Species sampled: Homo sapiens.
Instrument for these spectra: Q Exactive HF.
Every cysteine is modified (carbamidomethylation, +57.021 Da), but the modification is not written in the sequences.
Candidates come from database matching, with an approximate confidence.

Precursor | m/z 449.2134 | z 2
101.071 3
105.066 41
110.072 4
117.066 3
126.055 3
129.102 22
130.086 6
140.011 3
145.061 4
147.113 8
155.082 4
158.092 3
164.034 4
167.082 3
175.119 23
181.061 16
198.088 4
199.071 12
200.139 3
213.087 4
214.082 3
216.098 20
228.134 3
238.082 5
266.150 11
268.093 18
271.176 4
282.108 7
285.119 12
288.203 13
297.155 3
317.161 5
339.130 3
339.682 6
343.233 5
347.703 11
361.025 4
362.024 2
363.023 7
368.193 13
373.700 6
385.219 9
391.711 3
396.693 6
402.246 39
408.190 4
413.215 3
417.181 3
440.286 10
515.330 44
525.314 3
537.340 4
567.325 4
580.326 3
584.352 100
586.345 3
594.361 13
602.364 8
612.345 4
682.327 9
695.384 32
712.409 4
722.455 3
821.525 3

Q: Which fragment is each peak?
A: 175.119 y1; 288.203 y2; 402.246 y3; 515.330 y4; 682.327 y5; 216.098 b2; 158.092 y1-NH3; 271.176 y2-NH3; 385.219 y3-NH3; 584.352 y5-H3PO4; 712.409 y6-H3PO4; 396.693 y6-H2O++; 198.088 b2-H2O; 199.071 b2-NH3; 285.119 b3-H3PO4; 200.139 internal-LN-CO; 228.134 internal-LN; 101.071 Q immonium

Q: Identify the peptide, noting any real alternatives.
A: SQS(+79.97)LNIR (near certain)